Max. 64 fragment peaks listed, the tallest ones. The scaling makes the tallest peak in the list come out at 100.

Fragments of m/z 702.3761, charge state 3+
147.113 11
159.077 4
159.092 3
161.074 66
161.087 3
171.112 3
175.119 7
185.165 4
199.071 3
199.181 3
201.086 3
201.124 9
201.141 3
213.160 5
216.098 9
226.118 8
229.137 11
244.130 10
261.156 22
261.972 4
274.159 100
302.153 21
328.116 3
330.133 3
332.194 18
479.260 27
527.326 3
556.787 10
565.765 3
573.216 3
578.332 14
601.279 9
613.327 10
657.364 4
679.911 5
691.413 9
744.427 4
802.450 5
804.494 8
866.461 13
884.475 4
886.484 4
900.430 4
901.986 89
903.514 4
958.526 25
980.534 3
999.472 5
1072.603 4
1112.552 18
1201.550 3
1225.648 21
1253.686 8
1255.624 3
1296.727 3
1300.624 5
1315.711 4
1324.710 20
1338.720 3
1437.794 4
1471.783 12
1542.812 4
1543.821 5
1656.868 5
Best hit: MLQEDELRDAVLLVFANK selected as M+1
ID confidence: probable
Mods: none
Chemical formula: C93H154N24O29S
Monoisotopic mass: 2103.1034 Da
Order taken from the database: M1-Q3, E4-D5, L7-D9
Interpreted peaks:
mz,ion
147.11,y1 +K
261.16,y2 +N
332.19,y3 +A
479.26,y4 +F
578.33,y5 +V
691.41,y6 +L
804.49,y7 +L
679.91,y12^2
744.43,y13^2 +E
866.46,y15^2 +ED
565.77,b9^2
1201.55,b10 +A
601.28,b10^2
1300.62,b11 +V
244.13,y2-17
1072.60,y10-17

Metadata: Origin (species): Homo sapiens. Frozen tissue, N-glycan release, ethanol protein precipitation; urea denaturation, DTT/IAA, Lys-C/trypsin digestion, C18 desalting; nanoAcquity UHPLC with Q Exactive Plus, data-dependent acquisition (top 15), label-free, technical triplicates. The protease here was trypsin. Peptide fragmentation: HCD.